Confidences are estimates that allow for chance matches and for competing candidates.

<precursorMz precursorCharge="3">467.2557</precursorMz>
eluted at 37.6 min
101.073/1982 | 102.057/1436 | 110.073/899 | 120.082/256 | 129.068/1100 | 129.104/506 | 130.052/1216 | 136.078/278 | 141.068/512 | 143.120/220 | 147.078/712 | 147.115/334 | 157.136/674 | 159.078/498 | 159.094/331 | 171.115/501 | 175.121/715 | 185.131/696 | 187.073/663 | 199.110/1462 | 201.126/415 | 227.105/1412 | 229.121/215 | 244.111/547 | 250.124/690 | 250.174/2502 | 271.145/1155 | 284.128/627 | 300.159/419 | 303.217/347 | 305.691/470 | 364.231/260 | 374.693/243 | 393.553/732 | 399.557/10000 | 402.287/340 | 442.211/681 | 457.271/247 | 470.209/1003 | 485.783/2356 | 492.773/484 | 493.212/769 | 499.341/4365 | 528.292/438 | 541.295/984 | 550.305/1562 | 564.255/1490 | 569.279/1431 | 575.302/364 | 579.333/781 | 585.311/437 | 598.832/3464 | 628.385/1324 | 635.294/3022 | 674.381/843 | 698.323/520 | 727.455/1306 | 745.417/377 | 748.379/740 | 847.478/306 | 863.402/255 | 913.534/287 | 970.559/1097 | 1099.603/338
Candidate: TPEHGLVLHAPTQ (highly likely, 90%)
Theoretical neutral mass: 1398.7256 Da
Precursor mass error: +14.1 ppm
Cleavages seen: 5 of 12
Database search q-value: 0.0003
Measured neutral mass: 1398.745 Da
Order taken from the database: T1-P2, E3-L8, P11-T12
Fragment ions: 101.073 [immonium Q]; 102.057 [immonium E]; 110.073 [immonium H]; 129.068 [y1-H2O]; 130.052 [y1-NH3]; 147.078 [y1]; 171.115 [a2]; 199.110 [b2]; 300.159 [a3]; 492.773 [b9++]; 528.292 [b10++]; 847.478 [b8]

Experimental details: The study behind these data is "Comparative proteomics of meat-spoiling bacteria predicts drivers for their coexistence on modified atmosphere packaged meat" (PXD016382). Sample conditions: material: bacterial cells; medium: meat simulation medium; time: exponential growth phase. Proteins were proteolysed with trypsin. Measured on Q Exactive HF-X (HCD).